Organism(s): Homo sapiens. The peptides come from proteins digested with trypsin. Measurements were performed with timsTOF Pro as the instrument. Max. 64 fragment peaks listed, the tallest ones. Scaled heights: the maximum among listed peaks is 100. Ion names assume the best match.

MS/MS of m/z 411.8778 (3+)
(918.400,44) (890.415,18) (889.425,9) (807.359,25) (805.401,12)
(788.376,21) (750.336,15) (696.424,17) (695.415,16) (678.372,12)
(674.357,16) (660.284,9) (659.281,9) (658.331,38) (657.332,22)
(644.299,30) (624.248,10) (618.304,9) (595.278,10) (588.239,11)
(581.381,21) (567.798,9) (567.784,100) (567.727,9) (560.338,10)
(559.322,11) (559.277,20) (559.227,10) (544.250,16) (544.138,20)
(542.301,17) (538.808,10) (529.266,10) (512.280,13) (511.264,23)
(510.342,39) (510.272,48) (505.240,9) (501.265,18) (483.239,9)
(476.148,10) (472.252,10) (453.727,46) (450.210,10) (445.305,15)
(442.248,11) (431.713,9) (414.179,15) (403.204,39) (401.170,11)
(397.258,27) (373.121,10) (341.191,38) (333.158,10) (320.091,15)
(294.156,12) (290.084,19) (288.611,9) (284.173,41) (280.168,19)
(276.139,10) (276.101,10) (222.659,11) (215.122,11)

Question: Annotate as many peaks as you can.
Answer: 222.659 [y3 2+], 559.322 [y4], 280.168 [y4 2+], 674.357 [y5], 805.401 [y6], 403.204 [y6 2+], 453.727 [y7 2+], 510.272 [y8 2+], 567.784 [y9 2+], 542.301 [y4-NH3], 657.332 [y5-NH3], 788.376 [y6-NH3], 889.425 [y7-NH3], 501.265 [y8-H2O 2+], 559.277 [y9-NH3 2+]

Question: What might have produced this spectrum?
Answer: VDLTMDDIRR (very strong, 99%)

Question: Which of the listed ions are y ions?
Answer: y3, y4, y5, y6, y7, y8 and y9.